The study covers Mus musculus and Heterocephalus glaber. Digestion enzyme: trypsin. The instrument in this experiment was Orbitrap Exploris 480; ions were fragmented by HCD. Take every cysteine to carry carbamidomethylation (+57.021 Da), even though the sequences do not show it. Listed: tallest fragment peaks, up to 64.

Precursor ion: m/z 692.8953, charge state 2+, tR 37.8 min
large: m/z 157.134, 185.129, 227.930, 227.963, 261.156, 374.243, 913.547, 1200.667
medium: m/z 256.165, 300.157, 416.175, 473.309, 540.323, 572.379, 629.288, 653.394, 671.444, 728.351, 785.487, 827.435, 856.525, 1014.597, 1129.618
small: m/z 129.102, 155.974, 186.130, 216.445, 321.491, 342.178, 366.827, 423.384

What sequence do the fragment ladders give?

A neutral mass of 1383.776 Da follows from the precursor at m/z 692.8953 with charge 2+.

y ladder (C-terminus first), start = water + proton (19.018):
y? 261.156: +242.138 = perhaps E + L/I, or K + N (order unknown)
y? 374.243: +113.087 = L/I
y? 473.309: +99.066 = V
y? 572.379: +99.070 = V
y? 671.444: +99.065 = V
y? 785.487: +114.043 = N
y? 856.525: +71.038 = A
y? 913.547: +57.022 = G
y? 1014.597: +101.050 = T
y? 1129.618: +115.021 = D
y? 1200.667: +71.049 = A
From: last y ion; to: whole peptide (MH+); difference: 184.12 = perhaps A + L/I (order unknown)

b series, read from the N-terminus, starting from a proton (1.007):
b2 185.129: +184.122 = perhaps A + L/I (order unknown)
b3 256.165: +71.036 = A

What the steps support is {184.122}ADTGANVVVL{242.138}; they leave the rest open. L = Leu or Ile.

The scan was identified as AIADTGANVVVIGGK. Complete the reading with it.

184.122 Da is AI, whose residues add up to 184.121.
242.138 Da is GGK, whose residues add up to 242.138.
The whole peptide comes to 1383.772 Da, against 1383.776 measured.

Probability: 0.99
Explained peaks: 129.102 = y1-H2O, 157.134 = a2, 185.129 = b2, 186.130 = b2 isotope, 256.165 = b3, 261.156 = y3, 300.157 = internal IAD, 342.178 = internal GANV, 374.243 = y4, 473.309 = y5, 572.379 = y6, 671.444 = y7, 785.487 = y8, 856.525 = y9, 913.547 = y10, 1014.597 = y11, 1129.618 = y12, 1200.667 = y13